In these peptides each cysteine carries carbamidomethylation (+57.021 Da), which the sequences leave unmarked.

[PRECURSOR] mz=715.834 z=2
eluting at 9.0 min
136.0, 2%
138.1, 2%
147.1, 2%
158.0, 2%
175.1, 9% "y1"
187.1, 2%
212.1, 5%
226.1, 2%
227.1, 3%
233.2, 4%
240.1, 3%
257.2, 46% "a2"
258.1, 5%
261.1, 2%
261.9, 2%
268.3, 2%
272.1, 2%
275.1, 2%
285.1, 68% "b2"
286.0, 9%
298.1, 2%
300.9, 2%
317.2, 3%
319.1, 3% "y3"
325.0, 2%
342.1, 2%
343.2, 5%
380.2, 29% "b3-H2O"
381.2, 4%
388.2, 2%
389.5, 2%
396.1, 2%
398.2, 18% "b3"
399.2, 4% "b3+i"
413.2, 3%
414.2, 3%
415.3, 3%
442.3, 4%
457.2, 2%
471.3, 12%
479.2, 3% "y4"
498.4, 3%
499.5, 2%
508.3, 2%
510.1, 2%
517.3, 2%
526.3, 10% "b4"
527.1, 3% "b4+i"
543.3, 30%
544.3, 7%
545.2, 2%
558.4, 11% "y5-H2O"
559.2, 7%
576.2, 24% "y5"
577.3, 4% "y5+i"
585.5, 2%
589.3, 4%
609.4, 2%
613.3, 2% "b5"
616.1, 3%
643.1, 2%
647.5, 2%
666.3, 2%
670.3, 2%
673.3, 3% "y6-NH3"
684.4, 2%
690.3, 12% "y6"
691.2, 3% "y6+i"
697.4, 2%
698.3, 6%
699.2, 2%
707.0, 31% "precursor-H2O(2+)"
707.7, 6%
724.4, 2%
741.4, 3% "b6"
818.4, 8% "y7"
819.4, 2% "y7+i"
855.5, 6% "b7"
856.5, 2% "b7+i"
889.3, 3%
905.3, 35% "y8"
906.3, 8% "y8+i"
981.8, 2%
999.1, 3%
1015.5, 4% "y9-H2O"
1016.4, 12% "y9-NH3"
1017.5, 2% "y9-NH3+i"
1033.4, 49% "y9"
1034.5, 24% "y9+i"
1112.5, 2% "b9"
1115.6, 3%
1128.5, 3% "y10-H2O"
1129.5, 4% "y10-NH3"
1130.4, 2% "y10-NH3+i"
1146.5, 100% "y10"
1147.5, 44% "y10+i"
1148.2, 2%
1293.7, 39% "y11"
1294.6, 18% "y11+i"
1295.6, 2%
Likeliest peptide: HFIQSQNPCGSR
Confidence: confident, 99%
Modifications: only the fixed ones | Elemental formula: C59H91N21O19S | Cleavages seen: 10 of 11 | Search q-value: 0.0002 | Source protein: Myotilin (MYOT, Q9UBF9) | Location: 9-20 | Measured neutral mass: 1429.653 Da | Order taken from the database: G10-S11

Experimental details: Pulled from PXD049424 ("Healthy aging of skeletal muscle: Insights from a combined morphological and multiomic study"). The sample originates from Homo sapiens. The sample: material: skeletal muscle biopsy; clinical group: healthy (no neuromuscular disorder); extract: whole tissue protein lysate, tryptic digest. Proteolytic enzyme: trypsin. MS instrument: Orbitrap Fusion Lumos | fragmentation: HCD. Fragment masses are of low resolution, good to about 0.5 m/z.